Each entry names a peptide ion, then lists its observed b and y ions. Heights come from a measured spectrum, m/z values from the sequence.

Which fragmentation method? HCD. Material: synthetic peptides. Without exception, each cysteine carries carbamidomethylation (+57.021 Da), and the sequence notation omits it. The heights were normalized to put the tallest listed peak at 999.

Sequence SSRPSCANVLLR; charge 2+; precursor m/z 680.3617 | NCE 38
175.071	80	b2
175.119	819	y1
288.203	80	y2
331.172	370	b3
401.287	100	y3
430.688	170	b8^2
480.222	140	b9^2
515.279	200	y9^2
614.398	50	y5
675.288	50	b6
685.436	150	y6
845.466	150	y7
860.368	290	b8
932.498	240	y8
959.436	210	b9
1029.551	999	y9
1072.520	260	b10
1185.604	100	b11

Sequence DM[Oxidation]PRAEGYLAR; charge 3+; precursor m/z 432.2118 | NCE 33
175.119	130	y1
246.156	90	y2
263.070	40	b2
359.240	130	y3
468.257	30	y8^2
516.783	999	y9^2
522.303	30	y4
579.325	110	y5
590.301	10	y10^2
708.367	20	y6
773.325	20	b7
779.405	90	y7

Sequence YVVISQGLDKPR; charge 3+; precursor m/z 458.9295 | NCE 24
263.139	240	b2
272.172	20	y2
362.207	30	b3
400.267	50	y3
407.233	30	y7^2
450.749	290	y8^2
507.291	300	y9^2
515.294	20	y4
556.825	999	y10^2
606.359	110	y11^2
685.399	50	y6
813.458	10	y7
900.490	80	y8

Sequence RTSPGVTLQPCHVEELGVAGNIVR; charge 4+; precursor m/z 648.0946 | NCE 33
175.119	150	y1
274.187	90	y2
315.190	30	y6^2
345.188	50	b3
350.193	100	b7^2
364.724	10	y7^2
387.271	50	y3
406.735	30	b8^2
470.764	10	b9^2
499.262	190	b5
501.314	120	y4
558.336	789	y5
598.331	330	b6
629.373	999	y6
654.335	60	b18^3
667.835	170	b12^2
696.883	50	y13^2
699.378	340	b7
717.370	150	b13^2
728.441	120	y7
776.899	30	y14^2
781.891	220	b14^2
785.463	400	y8
812.462	130	b8
825.425	180	y15^2
846.412	500	b15^2
889.454	30	y16^2
898.547	60	y9
902.954	80	b16^2
931.465	490	b17^2
940.521	250	b9
980.999	30	b18^2
996.520	10	y18^2
1027.589	40	y10
1156.632	80	y11
1197.604	40	b11
1255.700	40	y12
1392.759	20	y13

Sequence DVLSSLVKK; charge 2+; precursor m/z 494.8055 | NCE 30
147.113	90	y1
215.103	669	b2
275.208	160	y2
328.187	100	b3
331.216	10	y6^2
374.276	60	y3
387.758	340	y7^2
415.219	30	b4
437.292	70	y8^2
487.360	40	y4
574.392	190	y5
615.335	20	b6
661.424	769	y6
774.508	999	y7

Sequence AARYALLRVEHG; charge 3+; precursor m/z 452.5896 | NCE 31
213.098	80	y2
267.145	10	b5^2
299.183	10	b3
412.243	20	y7^2
458.280	80	b8^2
507.814	40	b9^2
529.293	20	y9^2
533.283	60	b5
572.335	999	b10^2
597.310	10	y5
646.367	60	b6
710.394	20	y6
823.478	10	y7

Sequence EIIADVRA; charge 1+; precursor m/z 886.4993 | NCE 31
243.134	100	b2
246.156	50	y2
345.224	999	y3
356.218	70	b3
427.255	20	b4
460.251	40	y4
531.289	20	y5
542.282	60	b5
641.350	30	b6
757.457	70	y7
797.452	80	b7